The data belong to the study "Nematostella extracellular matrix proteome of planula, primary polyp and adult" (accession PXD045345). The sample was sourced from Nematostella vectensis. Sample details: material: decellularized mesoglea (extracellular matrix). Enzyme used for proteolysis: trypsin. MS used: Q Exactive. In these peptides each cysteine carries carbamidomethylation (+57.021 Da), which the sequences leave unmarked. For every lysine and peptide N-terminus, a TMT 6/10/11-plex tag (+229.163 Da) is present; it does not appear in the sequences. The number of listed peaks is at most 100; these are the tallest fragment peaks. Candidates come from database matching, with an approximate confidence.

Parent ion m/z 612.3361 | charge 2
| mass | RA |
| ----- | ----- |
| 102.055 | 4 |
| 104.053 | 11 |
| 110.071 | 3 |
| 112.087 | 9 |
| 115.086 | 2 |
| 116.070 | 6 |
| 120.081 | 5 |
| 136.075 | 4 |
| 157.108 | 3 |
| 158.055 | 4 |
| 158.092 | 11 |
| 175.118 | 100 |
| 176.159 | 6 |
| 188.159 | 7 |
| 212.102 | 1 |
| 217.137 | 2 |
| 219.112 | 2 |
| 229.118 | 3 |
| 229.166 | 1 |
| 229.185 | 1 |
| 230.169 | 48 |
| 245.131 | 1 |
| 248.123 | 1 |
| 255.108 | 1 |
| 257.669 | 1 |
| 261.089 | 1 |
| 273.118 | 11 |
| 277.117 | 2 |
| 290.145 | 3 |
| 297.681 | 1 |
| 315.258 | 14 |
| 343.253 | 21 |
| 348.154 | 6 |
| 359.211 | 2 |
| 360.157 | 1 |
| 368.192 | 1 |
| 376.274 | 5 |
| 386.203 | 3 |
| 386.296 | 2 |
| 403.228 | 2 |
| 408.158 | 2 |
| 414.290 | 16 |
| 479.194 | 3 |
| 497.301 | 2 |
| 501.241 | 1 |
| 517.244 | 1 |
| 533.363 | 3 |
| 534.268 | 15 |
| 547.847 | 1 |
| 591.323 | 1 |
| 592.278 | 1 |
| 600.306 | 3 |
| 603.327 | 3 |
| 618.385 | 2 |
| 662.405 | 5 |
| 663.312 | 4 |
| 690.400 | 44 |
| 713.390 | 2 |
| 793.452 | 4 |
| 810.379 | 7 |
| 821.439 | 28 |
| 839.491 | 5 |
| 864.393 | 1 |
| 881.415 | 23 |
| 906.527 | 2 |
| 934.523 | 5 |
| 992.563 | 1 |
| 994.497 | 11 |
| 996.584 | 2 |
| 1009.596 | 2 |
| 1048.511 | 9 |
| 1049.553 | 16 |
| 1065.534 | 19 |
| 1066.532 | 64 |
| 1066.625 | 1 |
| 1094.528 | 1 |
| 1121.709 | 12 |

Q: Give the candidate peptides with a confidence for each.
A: LAFEMIDR (99%)

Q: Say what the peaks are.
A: 175.118 is y(1), 290.145 is y(2), 403.228 is y(3), 534.268 is y(4), 663.312 is y(5), 810.379 is y(6), 881.415 is y(7), 343.253 is b(1), 414.290 is b(2), 690.400 is b(4), 821.439 is b(5), 934.523 is b(6), 1049.553 is b(7), 157.108 is y(1)-H2O, 158.092 is y(1)-NH3, 273.118 is y(2)-NH3, 386.203 is y(3)-NH3, 517.244 is y(4)-NH3, 864.393 is y(7)-NH3, 315.258 is a(1), 386.296 is a(2), 533.363 is a(3), 662.405 is a(4), 906.527 is a(6), 603.327 is parent-H2O++, 217.137 is int. MI-CO, 219.112 is int. AF, 229.118 is int. ID, 245.131 is int. MI, 261.089 is int. EM, 277.117 is int. FE, 348.154 is int. AFE, 360.157 is int. MID, 408.158 is int. FEM, 479.194 is int. AFEM, 102.055 is E immonium, 104.053 is M immonium, 112.087 is R-NH3 immonium, 120.081 is F immonium, 230.169 is intact tag

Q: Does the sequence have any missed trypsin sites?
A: Missed sites: 0.

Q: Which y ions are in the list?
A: y1, y2, y3, y4, y5, y6 and y7.

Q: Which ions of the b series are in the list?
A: b1, b2, b4, b5, b6 and b7.

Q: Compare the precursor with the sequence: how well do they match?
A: From the calculated m/z, 612.3364, an error of -0.5 ppm follows.